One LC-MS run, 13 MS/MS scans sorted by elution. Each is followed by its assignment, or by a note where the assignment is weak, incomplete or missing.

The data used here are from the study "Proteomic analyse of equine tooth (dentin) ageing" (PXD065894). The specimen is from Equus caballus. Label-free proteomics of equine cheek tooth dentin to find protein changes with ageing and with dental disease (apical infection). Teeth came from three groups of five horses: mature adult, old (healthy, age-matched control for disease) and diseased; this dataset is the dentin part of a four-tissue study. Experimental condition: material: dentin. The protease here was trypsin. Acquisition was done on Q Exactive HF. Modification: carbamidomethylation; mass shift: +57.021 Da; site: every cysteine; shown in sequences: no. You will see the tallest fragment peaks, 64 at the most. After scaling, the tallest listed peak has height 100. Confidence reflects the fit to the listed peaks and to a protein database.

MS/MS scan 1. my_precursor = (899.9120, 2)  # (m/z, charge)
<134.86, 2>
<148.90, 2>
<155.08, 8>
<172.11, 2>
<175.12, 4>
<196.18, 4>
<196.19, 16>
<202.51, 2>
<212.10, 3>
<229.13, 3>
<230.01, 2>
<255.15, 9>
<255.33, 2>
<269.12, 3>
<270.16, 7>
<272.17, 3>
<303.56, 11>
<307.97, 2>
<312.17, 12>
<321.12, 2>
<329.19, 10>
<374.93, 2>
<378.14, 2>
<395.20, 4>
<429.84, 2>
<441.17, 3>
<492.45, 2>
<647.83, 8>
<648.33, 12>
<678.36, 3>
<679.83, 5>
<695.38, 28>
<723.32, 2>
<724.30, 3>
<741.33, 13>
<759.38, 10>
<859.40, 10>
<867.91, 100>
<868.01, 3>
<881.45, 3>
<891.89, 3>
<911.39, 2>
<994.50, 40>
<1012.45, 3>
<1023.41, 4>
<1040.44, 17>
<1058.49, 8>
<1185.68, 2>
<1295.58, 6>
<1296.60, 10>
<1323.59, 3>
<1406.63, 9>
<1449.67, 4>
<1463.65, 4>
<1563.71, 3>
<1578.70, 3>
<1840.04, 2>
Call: GPNGDSGRP[+15.9949]GEP[+15.9949]GLM[+15.9949]GPR [moderate]
Assigned peaks:
<134.86, 2> [?]
<148.90, 2> [?]
<155.08, 8> [b2]
<172.11, 2> [?]
<175.12, 4> [y1]
<196.18, 4> [?]
<196.19, 16> [?]
<202.51, 2> [?]
<212.10, 3> [?]
<229.13, 3> [?]
<230.01, 2> [?]
<255.15, 9> [y2-NH3]
<255.33, 2> [?]
<269.12, 3> [b3]
<270.16, 7> [?]
<272.17, 3> [y2]
<303.56, 11> [?]
<307.97, 2> [?]
<312.17, 12> [y3-NH3]
<321.12, 2> [?]
<329.19, 10> [y3]
<374.93, 2> [?]
<378.14, 2> [?]
<395.20, 4> [?]
<429.84, 2> [?]
<441.17, 3> [b5]
<492.45, 2> [?]
<647.83, 8> [y13-CH4SO++]
<648.33, 12> [y13-CH4SO++ 13C]
<678.36, 3> [?]
<679.83, 5> [y13++]
<695.38, 28> [y7-CH4SO]
<723.32, 2> [b8-H2O]
<724.30, 3> [b8-NH3]
<741.33, 13> [b8]
<759.38, 10> [y7]
<859.40, 10> [?]
<867.91, 100> [p-CH4SO++]
<868.01, 3> [?]
<881.45, 3> [y9-CH4SO]
<891.89, 3> [?]
<911.39, 2> [b10]
<994.50, 40> [y10-CH4SO]
<1012.45, 3> [a11]
<1023.41, 4> [b11-NH3]
<1040.44, 17> [b11]
<1058.49, 8> [y10]
<1185.68, 2> [?]
<1295.58, 6> [?]
<1296.60, 10> [?]
<1323.59, 3> [b14]
<1406.63, 9> [b15-CH4SO]
<1449.67, 4> [?]
<1463.65, 4> [b16-CH4SO]
<1563.71, 3> [?]
<1578.70, 3> [?]
<1840.04, 2> [?]

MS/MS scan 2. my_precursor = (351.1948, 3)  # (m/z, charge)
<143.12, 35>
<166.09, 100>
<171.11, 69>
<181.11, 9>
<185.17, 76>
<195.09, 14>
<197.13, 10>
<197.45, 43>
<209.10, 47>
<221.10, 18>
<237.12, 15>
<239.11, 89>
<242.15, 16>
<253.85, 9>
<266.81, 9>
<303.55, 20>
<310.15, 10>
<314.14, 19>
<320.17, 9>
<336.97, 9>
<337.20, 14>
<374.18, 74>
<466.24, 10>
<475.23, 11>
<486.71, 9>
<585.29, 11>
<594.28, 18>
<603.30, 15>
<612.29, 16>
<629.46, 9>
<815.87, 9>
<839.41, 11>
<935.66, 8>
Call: VLGAVHTHAF [very high]
Assigned peaks:
<143.12, 35> [?]
<166.09, 100> [y1]
<171.11, 69> [?]
<181.11, 9> [?]
<185.17, 76> [a2]
<195.09, 14> [?]
<197.13, 10> [?]
<197.45, 43> [?]
<209.10, 47> [?]
<221.10, 18> [?]
<237.12, 15> [y2]
<239.11, 89> [?]
<242.15, 16> [internal-LGA]
<253.85, 9> [?]
<266.81, 9> [?]
<303.55, 20> [?]
<310.15, 10> [internal-THA]
<314.14, 19> [?]
<320.17, 9> [?]
<336.97, 9> [?]
<337.20, 14> [?]
<374.18, 74> [y3]
<466.24, 10> [?]
<475.23, 11> [y4]
<486.71, 9> [?]
<585.29, 11> [?]
<594.28, 18> [y5-H2O]
<603.30, 15> [?]
<612.29, 16> [y5]
<629.46, 9> [?]
<815.87, 9> [?]
<839.41, 11> [?]
<935.66, 8> [?]

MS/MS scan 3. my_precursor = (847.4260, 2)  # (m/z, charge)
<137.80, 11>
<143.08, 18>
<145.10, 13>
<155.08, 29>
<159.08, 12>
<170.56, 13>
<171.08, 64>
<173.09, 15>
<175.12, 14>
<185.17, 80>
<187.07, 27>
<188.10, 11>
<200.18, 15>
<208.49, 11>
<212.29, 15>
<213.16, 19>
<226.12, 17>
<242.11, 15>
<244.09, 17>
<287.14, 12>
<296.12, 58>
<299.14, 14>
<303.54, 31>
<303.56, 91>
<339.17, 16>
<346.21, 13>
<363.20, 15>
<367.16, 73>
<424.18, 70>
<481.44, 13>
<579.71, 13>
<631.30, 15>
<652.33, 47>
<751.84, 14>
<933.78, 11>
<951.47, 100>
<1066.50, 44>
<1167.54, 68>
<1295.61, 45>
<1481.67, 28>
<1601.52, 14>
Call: VLGEGATDGEISTTSTR [high]
Assigned peaks:
<137.80, 11> [?]
<143.08, 18> [?]
<145.10, 13> [?]
<155.08, 29> [?]
<159.08, 12> [?]
<170.56, 13> [?]
<171.08, 64> [?]
<173.09, 15> [?]
<175.12, 14> [y1]
<185.17, 80> [a2]
<187.07, 27> [?]
<188.10, 11> [?]
<200.18, 15> [?]
<208.49, 11> [?]
<212.29, 15> [?]
<213.16, 19> [b2]
<226.12, 17> [?]
<242.11, 15> [?]
<244.09, 17> [internal-GEG]
<287.14, 12> [?]
<296.12, 58> [?]
<299.14, 14> [?]
<303.54, 31> [?]
<303.56, 91> [?]
<339.17, 16> [?]
<346.21, 13> [?]
<363.20, 15> [y3]
<367.16, 73> [?]
<424.18, 70> [?]
<481.44, 13> [?]
<579.71, 13> [?]
<631.30, 15> [?]
<652.33, 47> [y6]
<751.84, 14> [?]
<933.78, 11> [?]
<951.47, 100> [y9]
<1066.50, 44> [y10]
<1167.54, 68> [y11]
<1295.61, 45> [y13]
<1481.67, 28> [y15]
<1601.52, 14> [?]

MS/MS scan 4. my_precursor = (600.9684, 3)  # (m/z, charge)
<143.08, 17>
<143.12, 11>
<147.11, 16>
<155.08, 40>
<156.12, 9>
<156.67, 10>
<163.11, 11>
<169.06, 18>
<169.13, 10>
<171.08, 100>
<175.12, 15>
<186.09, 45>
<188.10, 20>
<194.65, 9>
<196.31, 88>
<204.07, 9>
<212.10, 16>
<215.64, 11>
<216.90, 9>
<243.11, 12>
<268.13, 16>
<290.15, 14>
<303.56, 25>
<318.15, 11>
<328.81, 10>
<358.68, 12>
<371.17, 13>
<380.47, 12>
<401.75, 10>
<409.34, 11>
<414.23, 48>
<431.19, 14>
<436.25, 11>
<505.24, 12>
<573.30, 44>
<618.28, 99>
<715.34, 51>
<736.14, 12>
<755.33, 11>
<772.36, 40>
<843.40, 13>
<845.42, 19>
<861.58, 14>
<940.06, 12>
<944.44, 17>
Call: GPP[+15.9949]GPVGPP[+15.9949]GLAGPP[+15.9949]GESGR [very low]
Assigned peaks:
<143.08, 17> [?]
<143.12, 11> [?]
<147.11, 16> [?]
<155.08, 40> [b2]
<156.12, 9> [?]
<156.67, 10> [?]
<163.11, 11> [?]
<169.06, 18> [?]
<169.13, 10> [?]
<171.08, 100> [?]
<175.12, 15> [y1]
<186.09, 45> [?]
<188.10, 20> [?]
<194.65, 9> [?]
<196.31, 88> [?]
<204.07, 9> [?]
<212.10, 16> [?]
<215.64, 11> [?]
<216.90, 9> [?]
<243.11, 12> [?]
<268.13, 16> [b3]
<290.15, 14> [?]
<303.56, 25> [?]
<318.15, 11> [?]
<328.81, 10> [?]
<358.68, 12> [?]
<371.17, 13> [?]
<380.47, 12> [?]
<401.75, 10> [?]
<409.34, 11> [?]
<414.23, 48> [?]
<431.19, 14> [y4-NH3]
<436.25, 11> [?]
<505.24, 12> [y5]
<573.30, 44> [?]
<618.28, 99> [y6]
<715.34, 51> [y7]
<736.14, 12> [?]
<755.33, 11> [y8-NH3]
<772.36, 40> [y8]
<843.40, 13> [y9]
<845.42, 19> [b10]
<861.58, 14> [?]
<940.06, 12> [?]
<944.44, 17> [?]

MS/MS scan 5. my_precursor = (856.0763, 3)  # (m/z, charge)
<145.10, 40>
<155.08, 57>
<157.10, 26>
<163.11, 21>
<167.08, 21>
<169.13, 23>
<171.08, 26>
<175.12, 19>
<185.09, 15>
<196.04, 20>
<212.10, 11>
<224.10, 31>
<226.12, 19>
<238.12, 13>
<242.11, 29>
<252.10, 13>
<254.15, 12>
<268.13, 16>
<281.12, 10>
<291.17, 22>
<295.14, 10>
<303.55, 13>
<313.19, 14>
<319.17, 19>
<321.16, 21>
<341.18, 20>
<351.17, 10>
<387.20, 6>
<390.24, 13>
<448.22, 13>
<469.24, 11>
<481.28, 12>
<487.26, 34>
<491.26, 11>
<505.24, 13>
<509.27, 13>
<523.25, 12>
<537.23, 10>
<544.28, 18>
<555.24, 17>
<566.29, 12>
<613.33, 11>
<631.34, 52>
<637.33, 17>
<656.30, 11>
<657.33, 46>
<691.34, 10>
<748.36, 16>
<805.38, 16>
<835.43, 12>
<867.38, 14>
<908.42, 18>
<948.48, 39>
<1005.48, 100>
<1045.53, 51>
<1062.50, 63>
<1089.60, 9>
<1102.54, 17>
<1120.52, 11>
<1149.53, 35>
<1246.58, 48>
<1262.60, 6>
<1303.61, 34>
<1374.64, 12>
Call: GEN[+0.9840]GPVGPTGPVGAAGPSGPNGPPGPAGSR [moderate]
Assigned peaks:
<145.10, 40> [?]
<155.08, 57> [?]
<157.10, 26> [?]
<163.11, 21> [?]
<167.08, 21> [?]
<169.13, 23> [?]
<171.08, 26> [?]
<175.12, 19> [y1]
<185.09, 15> [?]
<196.04, 20> [?]
<212.10, 11> [?]
<224.10, 31> [?]
<226.12, 19> [?]
<238.12, 13> [?]
<242.11, 29> [?]
<252.10, 13> [?]
<254.15, 12> [?]
<268.13, 16> [?]
<281.12, 10> [?]
<291.17, 22> [?]
<295.14, 10> [?]
<303.55, 13> [?]
<313.19, 14> [?]
<319.17, 19> [y3]
<321.16, 21> [?]
<341.18, 20> [?]
<351.17, 10> [?]
<387.20, 6> [?]
<390.24, 13> [?]
<448.22, 13> [?]
<469.24, 11> [?]
<481.28, 12> [?]
<487.26, 34> [y5]
<491.26, 11> [?]
<505.24, 13> [?]
<509.27, 13> [?]
<523.25, 12> [?]
<537.23, 10> [b6-H2O]
<544.28, 18> [y6]
<555.24, 17> [b6]
<566.29, 12> [?]
<613.33, 11> [?]
<631.34, 52> [?]
<637.33, 17> [?]
<656.30, 11> [?]
<657.33, 46> [?]
<691.34, 10> [?]
<748.36, 16> [?]
<805.38, 16> [?]
<835.43, 12> [?]
<867.38, 14> [b10]
<908.42, 18> [?]
<948.48, 39> [?]
<1005.48, 100> [?]
<1045.53, 51> [?]
<1062.50, 63> [?]
<1089.60, 9> [?]
<1102.54, 17> [?]
<1120.52, 11> [b13]
<1149.53, 35> [?]
<1246.58, 48> [?]
<1262.60, 6> [b15]
<1303.61, 34> [?]
<1374.64, 12> [?]

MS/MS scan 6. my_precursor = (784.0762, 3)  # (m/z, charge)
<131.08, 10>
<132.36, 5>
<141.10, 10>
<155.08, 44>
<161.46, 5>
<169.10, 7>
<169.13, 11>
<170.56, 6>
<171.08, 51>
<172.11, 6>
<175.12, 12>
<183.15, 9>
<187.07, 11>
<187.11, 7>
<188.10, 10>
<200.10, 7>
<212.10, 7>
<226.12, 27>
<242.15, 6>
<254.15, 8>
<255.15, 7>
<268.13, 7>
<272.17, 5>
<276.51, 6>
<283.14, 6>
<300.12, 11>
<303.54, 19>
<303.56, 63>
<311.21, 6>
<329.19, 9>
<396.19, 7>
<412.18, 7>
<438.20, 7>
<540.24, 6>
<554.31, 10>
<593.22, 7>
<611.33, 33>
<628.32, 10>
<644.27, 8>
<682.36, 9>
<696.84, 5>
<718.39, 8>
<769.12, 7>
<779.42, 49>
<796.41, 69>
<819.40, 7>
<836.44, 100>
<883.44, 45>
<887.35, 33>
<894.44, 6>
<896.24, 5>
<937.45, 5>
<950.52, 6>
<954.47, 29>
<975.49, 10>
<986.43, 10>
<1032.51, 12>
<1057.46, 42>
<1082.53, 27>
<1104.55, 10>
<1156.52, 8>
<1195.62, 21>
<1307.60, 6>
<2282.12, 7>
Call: GEAGPAGPAGPIGPVGARGPAGPQGPR with an M+2 precursor [high]
Assigned peaks:
<131.08, 10> [?]
<132.36, 5> [?]
<141.10, 10> [?]
<155.08, 44> [?]
<161.46, 5> [?]
<169.10, 7> [?]
<169.13, 11> [?]
<170.56, 6> [?]
<171.08, 51> [?]
<172.11, 6> [?]
<175.12, 12> [y1]
<183.15, 9> [?]
<187.07, 11> [b2]
<187.11, 7> [?]
<188.10, 10> [?]
<200.10, 7> [?]
<212.10, 7> [?]
<226.12, 27> [internal-AGP]
<242.15, 6> [?]
<254.15, 8> [internal-GPV]
<255.15, 7> [y2-NH3]
<268.13, 7> [?]
<272.17, 5> [y2]
<276.51, 6> [?]
<283.14, 6> [internal-GPQ]
<300.12, 11> [?]
<303.54, 19> [?]
<303.56, 63> [?]
<311.21, 6> [?]
<329.19, 9> [y3]
<396.19, 7> [?]
<412.18, 7> [b5]
<438.20, 7> [?]
<540.24, 6> [b7]
<554.31, 10> [y5]
<593.22, 7> [?]
<611.33, 33> [y6]
<628.32, 10> [?]
<644.27, 8> [?]
<682.36, 9> [y7]
<696.84, 5> [?]
<718.39, 8> [?]
<769.12, 7> [?]
<779.42, 49> [y8]
<796.41, 69> [?]
<819.40, 7> [?]
<836.44, 100> [y9]
<883.44, 45> [?]
<887.35, 33> [?]
<894.44, 6> [?]
<896.24, 5> [?]
<937.45, 5> [?]
<950.52, 6> [?]
<954.47, 29> [?]
<975.49, 10> [b12]
<986.43, 10> [?]
<1032.51, 12> [b13]
<1057.46, 42> [?]
<1082.53, 27> [?]
<1104.55, 10> [?]
<1156.52, 8> [?]
<1195.62, 21> [?]
<1307.60, 6> [?]
<2282.12, 7> [?]

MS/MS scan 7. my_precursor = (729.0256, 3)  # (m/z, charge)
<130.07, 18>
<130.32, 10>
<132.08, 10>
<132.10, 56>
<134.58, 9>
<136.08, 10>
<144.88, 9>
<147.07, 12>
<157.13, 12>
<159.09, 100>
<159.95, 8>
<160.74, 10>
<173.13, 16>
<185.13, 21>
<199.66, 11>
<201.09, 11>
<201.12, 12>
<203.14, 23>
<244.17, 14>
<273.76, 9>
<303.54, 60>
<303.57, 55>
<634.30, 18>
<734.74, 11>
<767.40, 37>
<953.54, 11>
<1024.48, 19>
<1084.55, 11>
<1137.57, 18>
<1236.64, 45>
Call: LAVTTHGSPCLVWASSDAEAL [high]
Assigned peaks:
<130.07, 18> [?]
<130.32, 10> [?]
<132.08, 10> [?]
<132.10, 56> [y1]
<134.58, 9> [?]
<136.08, 10> [?]
<144.88, 9> [?]
<147.07, 12> [?]
<157.13, 12> [a2]
<159.09, 100> [W immonium]
<159.95, 8> [?]
<160.74, 10> [?]
<173.13, 16> [internal-VT-CO]
<185.13, 21> [b2]
<199.66, 11> [?]
<201.09, 11> [internal-AE]
<201.12, 12> [internal-VT]
<203.14, 23> [y2]
<244.17, 14> [?]
<273.76, 9> [?]
<303.54, 60> [?]
<303.57, 55> [?]
<634.30, 18> [?]
<734.74, 11> [?]
<767.40, 37> [b8]
<953.54, 11> [?]
<1024.48, 19> [b10]
<1084.55, 11> [?]
<1137.57, 18> [b11]
<1236.64, 45> [b12]

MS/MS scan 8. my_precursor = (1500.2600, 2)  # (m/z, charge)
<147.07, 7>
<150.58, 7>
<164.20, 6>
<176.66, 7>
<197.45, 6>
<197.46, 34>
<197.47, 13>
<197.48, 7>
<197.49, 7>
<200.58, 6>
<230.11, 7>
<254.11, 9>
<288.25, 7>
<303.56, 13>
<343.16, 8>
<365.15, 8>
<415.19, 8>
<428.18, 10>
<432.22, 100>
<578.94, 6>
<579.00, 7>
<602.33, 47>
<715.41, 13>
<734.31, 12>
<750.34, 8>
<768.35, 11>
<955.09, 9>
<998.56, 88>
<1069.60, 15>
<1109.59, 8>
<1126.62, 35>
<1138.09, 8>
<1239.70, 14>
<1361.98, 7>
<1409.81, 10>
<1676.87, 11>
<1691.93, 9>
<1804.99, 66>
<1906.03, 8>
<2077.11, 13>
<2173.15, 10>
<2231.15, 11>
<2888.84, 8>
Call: GPSGEP[+15.9949]GTAGPP[+15.9949]GTP[+15.9949]GPQGLLGAP[+15.9949]GILGLP[+15.9949]GSR [very low]
Assigned peaks:
<147.07, 7> [?]
<150.58, 7> [?]
<164.20, 6> [?]
<176.66, 7> [?]
<197.45, 6> [?]
<197.46, 34> [?]
<197.47, 13> [?]
<197.48, 7> [?]
<197.49, 7> [?]
<200.58, 6> [?]
<230.11, 7> [internal-GTA]
<254.11, 9> [?]
<288.25, 7> [?]
<303.56, 13> [?]
<343.16, 8> [internal-P[+15.9949]GTA]
<365.15, 8> [?]
<415.19, 8> [y4-NH3]
<428.18, 10> [b5]
<432.22, 100> [y4]
<578.94, 6> [?]
<579.00, 7> [?]
<602.33, 47> [y6]
<715.41, 13> [y7]
<734.31, 12> [?]
<750.34, 8> [?]
<768.35, 11> [?]
<955.09, 9> [?]
<998.56, 88> [y10]
<1069.60, 15> [y11]
<1109.59, 8> [y12-NH3]
<1126.62, 35> [y12]
<1138.09, 8> [?]
<1239.70, 14> [y13]
<1361.98, 7> [?]
<1409.81, 10> [y15]
<1676.87, 11> [?]
<1691.93, 9> [y18]
<1804.99, 66> [y19]
<1906.03, 8> [y20]
<2077.11, 13> [?]
<2173.15, 10> [y23]
<2231.15, 11> [?]
<2888.84, 8> [?]

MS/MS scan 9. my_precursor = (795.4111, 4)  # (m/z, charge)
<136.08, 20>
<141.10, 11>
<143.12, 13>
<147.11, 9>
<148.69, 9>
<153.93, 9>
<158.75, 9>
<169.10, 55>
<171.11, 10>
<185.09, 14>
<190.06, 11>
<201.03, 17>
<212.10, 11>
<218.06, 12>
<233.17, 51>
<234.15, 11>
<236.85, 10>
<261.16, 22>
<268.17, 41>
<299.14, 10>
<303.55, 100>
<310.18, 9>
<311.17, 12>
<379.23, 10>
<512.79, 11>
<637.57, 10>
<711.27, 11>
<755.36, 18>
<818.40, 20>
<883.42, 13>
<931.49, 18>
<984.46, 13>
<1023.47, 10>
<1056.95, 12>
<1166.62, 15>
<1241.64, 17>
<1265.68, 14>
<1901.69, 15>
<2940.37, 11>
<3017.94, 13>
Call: GCPAVLPIDHVYGTLGIVGATTTQGYSDVSK with an M+2 precursor [low]
Assigned peaks:
<136.08, 20> [Y immonium]
<141.10, 11> [?]
<143.12, 13> [?]
<147.11, 9> [y1]
<148.69, 9> [?]
<153.93, 9> [?]
<158.75, 9> [?]
<169.10, 55> [?]
<171.11, 10> [?]
<185.09, 14> [?]
<190.06, 11> [a2]
<201.03, 17> [?]
<212.10, 11> [?]
<218.06, 12> [b2]
<233.17, 51> [?]
<234.15, 11> [y2]
<236.85, 10> [?]
<261.16, 22> [?]
<268.17, 41> [?]
<299.14, 10> [?]
<303.55, 100> [?]
<310.18, 9> [?]
<311.17, 12> [?]
<379.23, 10> [?]
<512.79, 11> [?]
<637.57, 10> [?]
<711.27, 11> [?]
<755.36, 18> [y7]
<818.40, 20> [?]
<883.42, 13> [y8]
<931.49, 18> [?]
<984.46, 13> [y9]
<1023.47, 10> [?]
<1056.95, 12> [?]
<1166.62, 15> [?]
<1241.64, 17> [y24++]
<1265.68, 14> [?]
<1901.69, 15> [?]
<2940.37, 11> [?]
<3017.94, 13> [?]

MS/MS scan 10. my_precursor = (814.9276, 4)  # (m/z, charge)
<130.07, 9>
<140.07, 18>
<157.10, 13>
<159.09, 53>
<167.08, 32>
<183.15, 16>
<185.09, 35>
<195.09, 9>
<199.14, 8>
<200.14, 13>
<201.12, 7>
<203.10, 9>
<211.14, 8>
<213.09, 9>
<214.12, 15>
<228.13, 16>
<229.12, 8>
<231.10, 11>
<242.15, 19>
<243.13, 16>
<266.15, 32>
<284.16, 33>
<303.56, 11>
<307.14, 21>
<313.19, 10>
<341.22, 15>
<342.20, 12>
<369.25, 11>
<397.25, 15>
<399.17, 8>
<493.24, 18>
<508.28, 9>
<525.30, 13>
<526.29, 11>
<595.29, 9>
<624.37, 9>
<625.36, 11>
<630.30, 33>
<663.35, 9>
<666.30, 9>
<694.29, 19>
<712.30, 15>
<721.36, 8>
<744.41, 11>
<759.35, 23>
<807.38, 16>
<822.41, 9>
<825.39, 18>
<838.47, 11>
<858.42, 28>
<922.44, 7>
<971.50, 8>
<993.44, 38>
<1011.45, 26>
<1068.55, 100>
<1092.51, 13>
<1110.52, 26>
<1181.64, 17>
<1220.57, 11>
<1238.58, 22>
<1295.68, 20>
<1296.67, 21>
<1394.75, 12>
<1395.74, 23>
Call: ETWTGHIGEVQPSVLQVVNLPIVEHSVCK with an M+1 precursor [moderate] / ETWTGHIGEVQPSVLQ[+0.9840]VVNLPIVEHSVCK [very low] / ETWTGHIGEVQPSVLQVVN[+0.9840]LPIVEHSVCK [very low]
Assigned peaks under the best match:
<130.07, 9> [?]
<140.07, 18> [?]
<157.10, 13> [internal-PS-CO]
<159.09, 53> [W immonium]
<167.08, 32> [internal-PS-H2O]
<183.15, 16> [internal-LP-CO]
<185.09, 35> [internal-PS]
<195.09, 9> [internal-GH]
<199.14, 8> [internal-VV]
<200.14, 13> [internal-VQ-CO]
<201.12, 7> [internal-EV-CO]
<203.10, 9> [a2]
<211.14, 8> [internal-LP]
<213.09, 9> [b2-H2O]
<214.12, 15> [internal-VN]
<228.13, 16> [internal-VQ]
<229.12, 8> [internal-EV]
<231.10, 11> [b2]
<242.15, 19> [internal-LQ]
<243.13, 16> [?]
<266.15, 32> [internal-PSV-H2O]
<284.16, 33> [internal-PSV]
<303.56, 11> [?]
<307.14, 21> [y2]
<313.19, 10> [internal-VVN]
<341.22, 15> [internal-VLQ]
<342.20, 12> [internal-IVE]
<369.25, 11> [?]
<397.25, 15> [internal-PSVL]
<399.17, 8> [b3-H2O]
<493.24, 18> [y4]
<508.28, 9> [?]
<525.30, 13> [internal-PSVLQ]
<526.29, 11> [?]
<595.29, 9> [?]
<624.37, 9> [internal-PSVLQV]
<625.36, 11> [?]
<630.30, 33> [y5]
<663.35, 9> [internal-PIVEHS]
<666.30, 9> [?]
<694.29, 19> [b6-H2O]
<712.30, 15> [b6]
<721.36, 8> [?]
<744.41, 11> [?]
<759.35, 23> [y6]
<807.38, 16> [b7-H2O]
<822.41, 9> [?]
<825.39, 18> [b7]
<838.47, 11> [?]
<858.42, 28> [y7]
<922.44, 7> [?]
<971.50, 8> [y8]
<993.44, 38> [b9-H2O]
<1011.45, 26> [b9]
<1068.55, 100> [y9]
<1092.51, 13> [b10-H2O]
<1110.52, 26> [b10]
<1181.64, 17> [y10]
<1220.57, 11> [b11-H2O]
<1238.58, 22> [b11]
<1295.68, 20> [y11]
<1296.67, 21> [?]
<1394.75, 12> [y12]
<1395.74, 23> [?]

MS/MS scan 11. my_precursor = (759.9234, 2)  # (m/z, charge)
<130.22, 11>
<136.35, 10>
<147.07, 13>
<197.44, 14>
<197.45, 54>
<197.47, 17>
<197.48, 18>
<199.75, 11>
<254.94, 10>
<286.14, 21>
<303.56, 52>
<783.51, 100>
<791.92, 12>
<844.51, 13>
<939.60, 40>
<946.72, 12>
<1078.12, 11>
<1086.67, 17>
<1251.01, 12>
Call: GDLM[+15.9949]FGVPIITLAR [high]
Assigned peaks:
<130.22, 11> [?]
<136.35, 10> [?]
<147.07, 13> [?]
<197.44, 14> [?]
<197.45, 54> [?]
<197.47, 17> [?]
<197.48, 18> [?]
<199.75, 11> [?]
<254.94, 10> [?]
<286.14, 21> [b3]
<303.56, 52> [?]
<783.51, 100> [y7]
<791.92, 12> [?]
<844.51, 13> [?]
<939.60, 40> [y9]
<946.72, 12> [?]
<1078.12, 11> [?]
<1086.67, 17> [y10]
<1251.01, 12> [?]

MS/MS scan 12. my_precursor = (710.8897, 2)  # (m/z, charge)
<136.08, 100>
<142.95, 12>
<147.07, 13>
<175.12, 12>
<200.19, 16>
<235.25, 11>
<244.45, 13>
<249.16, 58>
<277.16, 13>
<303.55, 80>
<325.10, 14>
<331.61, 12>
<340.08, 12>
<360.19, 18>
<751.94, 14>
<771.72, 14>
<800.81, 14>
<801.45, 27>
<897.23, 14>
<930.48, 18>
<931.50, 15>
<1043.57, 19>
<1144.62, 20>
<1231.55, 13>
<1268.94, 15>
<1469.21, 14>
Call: YLTLEDVAELVR [high]
Assigned peaks:
<136.08, 100> [Y immonium]
<142.95, 12> [?]
<147.07, 13> [?]
<175.12, 12> [y1]
<200.19, 16> [?]
<235.25, 11> [?]
<244.45, 13> [?]
<249.16, 58> [a2]
<277.16, 13> [b2]
<303.55, 80> [?]
<325.10, 14> [?]
<331.61, 12> [?]
<340.08, 12> [?]
<360.19, 18> [b3-H2O]
<751.94, 14> [?]
<771.72, 14> [?]
<800.81, 14> [?]
<801.45, 27> [y7]
<897.23, 14> [?]
<930.48, 18> [y8]
<931.50, 15> [?]
<1043.57, 19> [y9]
<1144.62, 20> [y10]
<1231.55, 13> [?]
<1268.94, 15> [?]
<1469.21, 14> [?]

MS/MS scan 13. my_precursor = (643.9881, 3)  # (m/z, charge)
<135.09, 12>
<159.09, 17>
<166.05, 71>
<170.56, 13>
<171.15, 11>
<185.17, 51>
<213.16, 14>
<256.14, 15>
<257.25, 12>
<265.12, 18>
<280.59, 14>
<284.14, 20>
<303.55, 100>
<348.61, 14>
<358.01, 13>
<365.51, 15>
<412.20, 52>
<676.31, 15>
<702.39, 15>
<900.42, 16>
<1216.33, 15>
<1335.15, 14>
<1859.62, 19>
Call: IVEGWDAELGLAPWQVM[+15.9949] [high]
Assigned peaks:
<135.09, 12> [?]
<159.09, 17> [W immonium]
<166.05, 71> [y1]
<170.56, 13> [?]
<171.15, 11> [?]
<185.17, 51> [a2]
<213.16, 14> [b2]
<256.14, 15> [?]
<257.25, 12> [?]
<265.12, 18> [y2]
<280.59, 14> [?]
<284.14, 20> [?]
<303.55, 100> [?]
<348.61, 14> [?]
<358.01, 13> [?]
<365.51, 15> [?]
<412.20, 52> [internal-PWQ]
<676.31, 15> [y5]
<702.39, 15> [?]
<900.42, 16> [b8]
<1216.33, 15> [?]
<1335.15, 14> [?]
<1859.62, 19> [?]